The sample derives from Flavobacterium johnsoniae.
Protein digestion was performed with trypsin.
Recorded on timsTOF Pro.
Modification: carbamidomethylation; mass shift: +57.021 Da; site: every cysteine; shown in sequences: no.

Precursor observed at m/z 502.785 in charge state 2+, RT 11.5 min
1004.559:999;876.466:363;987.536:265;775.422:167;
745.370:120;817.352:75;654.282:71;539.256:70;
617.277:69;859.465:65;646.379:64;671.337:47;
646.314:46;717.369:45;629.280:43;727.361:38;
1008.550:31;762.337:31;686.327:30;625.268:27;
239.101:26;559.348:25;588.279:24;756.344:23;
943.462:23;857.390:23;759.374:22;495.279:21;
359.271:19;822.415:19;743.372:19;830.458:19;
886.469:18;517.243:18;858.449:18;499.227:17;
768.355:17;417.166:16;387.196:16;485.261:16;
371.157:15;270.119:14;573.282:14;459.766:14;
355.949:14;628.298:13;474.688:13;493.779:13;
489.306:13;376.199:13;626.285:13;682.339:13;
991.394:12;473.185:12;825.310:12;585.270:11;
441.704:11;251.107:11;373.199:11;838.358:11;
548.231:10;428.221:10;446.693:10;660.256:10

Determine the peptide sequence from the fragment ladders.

The neutral mass calculated from the precursor m/z 502.785 and charge 2+ is 1003.555 Da.

Reading from the C-terminal end, the y series starts at water plus a proton (19.018):
y 359.271: +340.253 = a stretch that the mass alone does not identify
y 559.348: +200.077 = a gap, perhaps A + E
y 646.379: +87.031 = S
y 775.422: +129.043 = E
y 876.466: +101.044 = T
From the last y ion to the whole peptide (MH+): 128.10 = K

b ladder as read from the N-terminus, with a proton (1.007) as the base:
b 646.314: +645.307 = a stretch that the mass alone does not identify
b 745.370: +99.056 = V
b 858.449: +113.079 = L/I
(MH+ - H2O) less the final b ion: 128.10 = K

The steps fix KTES{200.077}VLK, where a mass stands for residues that they leave open. L stands for leucine or isoleucine, which have the same mass.

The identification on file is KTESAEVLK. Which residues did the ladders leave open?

200.077 Da is AE, whose residues add up to 200.080.
The whole peptide comes to 1003.555 Da, against 1003.555 measured.

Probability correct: 99%
Assignments:
| m/z | ion |
|---|---|
| 359.271 | y3 |
| 417.166 | internal ESAE |
| 428.221 | b4-H2O |
| 493.779 | parent-H2O 2+ |
| 559.348 | y5 |
| 628.298 | b6-H2O |
| 629.280 | b6-NH3 |
| 646.314 | b6 |
| 646.379 | y6 |
| 727.361 | b7-H2O |
| 745.370 | b7 |
| 775.422 | y7 |
| 858.449 | b8 |
| 876.466 | y8 |
| 1004.559 | parent |